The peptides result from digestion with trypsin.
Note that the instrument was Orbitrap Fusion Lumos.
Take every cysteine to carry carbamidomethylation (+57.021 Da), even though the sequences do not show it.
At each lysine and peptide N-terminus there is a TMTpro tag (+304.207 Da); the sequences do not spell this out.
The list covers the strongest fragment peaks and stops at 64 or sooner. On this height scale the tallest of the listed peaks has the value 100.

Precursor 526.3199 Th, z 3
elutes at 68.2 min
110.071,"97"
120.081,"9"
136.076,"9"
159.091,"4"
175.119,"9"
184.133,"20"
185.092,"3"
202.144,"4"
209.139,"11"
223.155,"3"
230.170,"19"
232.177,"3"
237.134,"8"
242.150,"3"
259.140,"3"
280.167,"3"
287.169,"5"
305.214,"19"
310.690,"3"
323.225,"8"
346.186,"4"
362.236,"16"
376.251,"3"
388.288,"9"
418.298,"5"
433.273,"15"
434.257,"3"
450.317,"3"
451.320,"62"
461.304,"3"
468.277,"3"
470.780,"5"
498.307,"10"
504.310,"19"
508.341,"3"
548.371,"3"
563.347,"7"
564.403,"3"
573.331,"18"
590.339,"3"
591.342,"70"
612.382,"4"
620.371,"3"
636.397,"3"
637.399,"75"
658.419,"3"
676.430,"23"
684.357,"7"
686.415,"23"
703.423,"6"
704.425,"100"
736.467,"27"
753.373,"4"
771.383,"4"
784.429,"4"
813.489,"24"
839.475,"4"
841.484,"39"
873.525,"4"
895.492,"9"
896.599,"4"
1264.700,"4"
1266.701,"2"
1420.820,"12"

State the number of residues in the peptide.
It contains 8 residues.

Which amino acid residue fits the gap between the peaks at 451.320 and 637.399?
The spacing of 186.079 matches tryptophan (W), whose residue mass is 186.079.

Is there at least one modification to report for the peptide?
The answer is no.

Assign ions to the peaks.
451.320,y(1) +K
637.399,y(2) +W
736.467,y(3) +V
873.525,y(4) +H
433.273,b(1) +Q
504.310,b(2) +A
591.342,b(3) +S
704.425,b(4) +L
841.484,b(5) +H
470.780,b(6)^2 +V
620.371,y(2)-NH3
310.690,y(2)-NH3^2
573.331,b(3)-H2O
686.415,b(4)-H2O
563.347,a(3)
676.430,a(4)
813.489,a(5)
209.139,int. HV-CO
237.134,int. HV
110.071,imm(H)
159.091,imm(W)
305.214,whole tag

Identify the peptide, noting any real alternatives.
{"QASLHVWK": "99%"}